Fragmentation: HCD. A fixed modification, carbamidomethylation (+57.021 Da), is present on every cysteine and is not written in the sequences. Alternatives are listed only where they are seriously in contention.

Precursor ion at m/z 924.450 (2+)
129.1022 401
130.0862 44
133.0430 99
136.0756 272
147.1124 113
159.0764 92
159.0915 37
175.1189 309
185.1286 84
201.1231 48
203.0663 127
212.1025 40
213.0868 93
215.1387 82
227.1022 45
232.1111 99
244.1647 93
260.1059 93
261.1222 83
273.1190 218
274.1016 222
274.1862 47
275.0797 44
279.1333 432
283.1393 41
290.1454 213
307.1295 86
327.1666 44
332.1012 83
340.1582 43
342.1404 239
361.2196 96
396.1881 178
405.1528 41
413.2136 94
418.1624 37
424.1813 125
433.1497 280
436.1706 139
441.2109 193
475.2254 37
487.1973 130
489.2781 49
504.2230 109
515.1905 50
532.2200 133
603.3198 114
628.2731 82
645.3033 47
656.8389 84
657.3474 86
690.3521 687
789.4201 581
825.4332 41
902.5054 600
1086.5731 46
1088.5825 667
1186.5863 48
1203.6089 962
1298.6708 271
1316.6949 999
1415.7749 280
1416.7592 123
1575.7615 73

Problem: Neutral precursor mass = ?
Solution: Evaluating 2 × (m/z − 1.00728) gives 1846.885 Da.

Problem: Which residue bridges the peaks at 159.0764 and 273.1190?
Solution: Observed 114.0426, residue mass 114.0429, matched to asparagine (N).

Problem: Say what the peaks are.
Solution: 175.1189: y1, 274.1862: y2, 361.2196: y3, 489.2781: y4, 603.3198: y5, 690.3521: y6, 789.4201: y7, 902.5054: y8, 1088.5825: y9, 1203.6089: y10, 1316.6949: y11, 1415.7749: y12, 159.0764: b2, 273.1190: b3, 433.1497: b4, 532.2200: b5, 645.3033: b6, 1186.5863: y10-NH3, 515.1905: b5-NH3, 628.2731: b6-NH3, 405.1528: a4, 504.2230: a5, 232.1111: internal CV-CO, 260.1059: internal CV, 275.0797: internal NC, 332.1012: internal GNC, 133.0430: imm C(cam), 159.0915: imm W

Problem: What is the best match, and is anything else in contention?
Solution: TGNCVIDWLVSNQSVR (high)

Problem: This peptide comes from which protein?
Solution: Pleckstrin (PLEK, P08567), residues 157 to 172.

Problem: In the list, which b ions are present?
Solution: b2, b3, b4, b5 and b6.

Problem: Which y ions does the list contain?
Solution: y1, y2, y3, y4, y5, y6, y7, y8, y9, y10, y11 and y12.